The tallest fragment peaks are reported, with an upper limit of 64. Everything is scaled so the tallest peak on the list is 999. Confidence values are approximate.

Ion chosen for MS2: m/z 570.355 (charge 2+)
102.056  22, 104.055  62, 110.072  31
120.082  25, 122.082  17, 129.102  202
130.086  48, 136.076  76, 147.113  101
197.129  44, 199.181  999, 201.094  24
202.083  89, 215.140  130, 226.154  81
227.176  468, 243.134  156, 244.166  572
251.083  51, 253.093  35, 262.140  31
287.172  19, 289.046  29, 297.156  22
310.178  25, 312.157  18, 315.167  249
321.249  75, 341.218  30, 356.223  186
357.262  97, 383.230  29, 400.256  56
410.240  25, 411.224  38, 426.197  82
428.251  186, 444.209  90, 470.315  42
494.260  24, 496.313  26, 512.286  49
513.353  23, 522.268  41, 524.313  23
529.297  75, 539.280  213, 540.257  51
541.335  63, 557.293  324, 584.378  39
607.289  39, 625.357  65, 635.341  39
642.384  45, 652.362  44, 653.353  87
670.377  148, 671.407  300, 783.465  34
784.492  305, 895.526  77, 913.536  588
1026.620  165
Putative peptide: ILEISNLLPK, 99%
Matched intensity: 71% | Bonds covered: 9 of 9 | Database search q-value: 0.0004 | Protein: KOW domain-containing protein (GSPATT00023145001, A0E3V5) | Organism: Paramecium tetraurelia | Neutral mass: 1138.695 Da
Ions assigned: {"147.113": "y1+", "244.166": "y2+", "584.378": "y5+", "671.407": "y6+", "784.492": "y7+", "913.536": "y8+", "1026.620": "y9+", "227.176": "b2+", "670.377": "b6+", "783.465": "b7+", "129.102": "y1-H2O+", "130.086": "y1-NH3+", "226.154": "y2-H2O+", "895.526": "y8-H2O+", "652.362": "b6-H2O+", "653.353": "b6-NH3+", "199.181": "a2+", "642.384": "a6+", "202.083": "int. SN", "215.140": "int. LE-CO", "243.134": "int. LE", "297.156": "int. ISN-H2O", "315.167": "int. ISN", "341.218": "int. NLL", "428.251": "int. ISNL", "444.209": "int. EISN", "102.056": "E immonium"}

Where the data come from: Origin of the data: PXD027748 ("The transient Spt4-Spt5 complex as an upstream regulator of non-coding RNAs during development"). Source species: Paramecium tetraurelia. Sample details: material: whole-cell extract; time: beginning of sexual cycle (meiosis); medium: WGP medium, then starved; extract: anti-FLAG immunoprecipitate. Cleaved with trypsin. The mass spectrometer used for acquisition was Q Exactive.